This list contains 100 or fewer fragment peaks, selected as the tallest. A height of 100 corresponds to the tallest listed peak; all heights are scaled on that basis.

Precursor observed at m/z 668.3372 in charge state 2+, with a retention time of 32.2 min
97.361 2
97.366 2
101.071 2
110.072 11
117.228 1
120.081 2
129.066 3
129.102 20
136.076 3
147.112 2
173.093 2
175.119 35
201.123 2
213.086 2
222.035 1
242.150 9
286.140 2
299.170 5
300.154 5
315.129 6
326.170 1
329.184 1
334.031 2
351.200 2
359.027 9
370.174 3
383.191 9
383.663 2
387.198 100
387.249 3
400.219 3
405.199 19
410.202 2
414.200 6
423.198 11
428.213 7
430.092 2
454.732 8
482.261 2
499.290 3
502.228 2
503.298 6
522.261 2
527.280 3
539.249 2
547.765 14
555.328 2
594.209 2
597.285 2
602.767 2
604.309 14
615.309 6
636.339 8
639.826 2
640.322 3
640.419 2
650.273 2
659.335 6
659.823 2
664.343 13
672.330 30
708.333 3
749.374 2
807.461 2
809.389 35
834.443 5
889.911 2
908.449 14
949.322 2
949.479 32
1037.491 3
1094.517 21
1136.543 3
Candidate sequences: {"GAIGEVHGLDPDR": "99%"}
Matched intensity: 80%
Species: Paracoccus denitrificans
Order not shown by the fragments: P11-D12
Identified fragments:
ion	m/z
a2	101.071
imm(H)	110.072
b2	129.066
y1	175.119
int. DP	213.086
b3	242.150
int. GEV	286.140
b4	299.170
int. IGE	300.154
int. LDP	326.170
y3-NH3	370.174
int. GLDP	383.191
y3	387.198
a5	400.219
y7(2+)	405.199
b5-H2O	410.202
int. GEVH	423.198
b5	428.213
y8(2+)	454.732
a6	499.290
y4	502.228
b6	527.280
y10-NH3(2+)	539.249
y10(2+)	547.765
y11(2+)	604.309
y5	615.309
y12(2+)	639.826
prec-H2O(2+)	659.335
prec-NH3(2+)	659.823
b7	664.343
y6	672.330
y7	809.389
b9	834.443
y8	908.449
b10	949.479
y9	1037.491
y10	1094.517

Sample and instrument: The biological material was derived from Paracoccus denitrificans SD1. The sample: material: cells. Peptides were produced with trypsin as the protease. Spectra were acquired by HCD fragmentation; the instrument was Orbitrap Exploris 480.